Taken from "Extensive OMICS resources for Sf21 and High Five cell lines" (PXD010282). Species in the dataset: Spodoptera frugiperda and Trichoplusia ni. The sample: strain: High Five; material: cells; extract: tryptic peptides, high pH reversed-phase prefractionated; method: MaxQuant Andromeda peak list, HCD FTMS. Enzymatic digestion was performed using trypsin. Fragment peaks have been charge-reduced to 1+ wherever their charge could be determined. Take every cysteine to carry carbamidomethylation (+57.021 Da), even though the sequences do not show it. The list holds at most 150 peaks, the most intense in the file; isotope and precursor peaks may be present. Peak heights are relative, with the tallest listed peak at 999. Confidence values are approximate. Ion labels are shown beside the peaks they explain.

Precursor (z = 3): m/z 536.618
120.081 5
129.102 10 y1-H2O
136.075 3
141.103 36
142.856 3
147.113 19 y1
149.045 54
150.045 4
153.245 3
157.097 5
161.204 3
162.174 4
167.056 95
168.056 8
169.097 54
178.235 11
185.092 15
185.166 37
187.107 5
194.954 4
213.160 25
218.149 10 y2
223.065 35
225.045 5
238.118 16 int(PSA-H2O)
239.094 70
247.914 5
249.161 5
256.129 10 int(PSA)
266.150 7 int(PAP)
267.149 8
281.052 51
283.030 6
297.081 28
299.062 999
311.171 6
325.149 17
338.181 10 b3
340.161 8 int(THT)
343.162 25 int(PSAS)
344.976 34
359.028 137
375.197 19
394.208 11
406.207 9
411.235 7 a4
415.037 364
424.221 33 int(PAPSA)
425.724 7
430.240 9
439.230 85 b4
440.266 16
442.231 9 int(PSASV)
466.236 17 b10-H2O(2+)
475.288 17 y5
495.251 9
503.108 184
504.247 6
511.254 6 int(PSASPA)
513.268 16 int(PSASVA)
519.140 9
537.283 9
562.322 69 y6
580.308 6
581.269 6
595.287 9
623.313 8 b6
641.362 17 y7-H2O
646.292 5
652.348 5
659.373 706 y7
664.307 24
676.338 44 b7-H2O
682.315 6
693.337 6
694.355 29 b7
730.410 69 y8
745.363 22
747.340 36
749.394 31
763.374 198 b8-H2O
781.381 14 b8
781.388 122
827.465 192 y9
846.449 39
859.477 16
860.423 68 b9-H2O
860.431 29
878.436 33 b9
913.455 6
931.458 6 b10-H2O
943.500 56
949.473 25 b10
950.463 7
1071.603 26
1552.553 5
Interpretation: VTHTPSASPAPSASVAK
Posterior probability: 99%
Mods: none
Molecular formula: C69H114N20O24
Backbone bonds with an ion: 11 of 16
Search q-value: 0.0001
Protein: Zinc finger protein Xfin-like (LOC113504581, A0A7E5WRG6)
Protein positions: 1346-1362
Organism: Trichoplusia ni
Precursor neutral mass: 1606.832 Da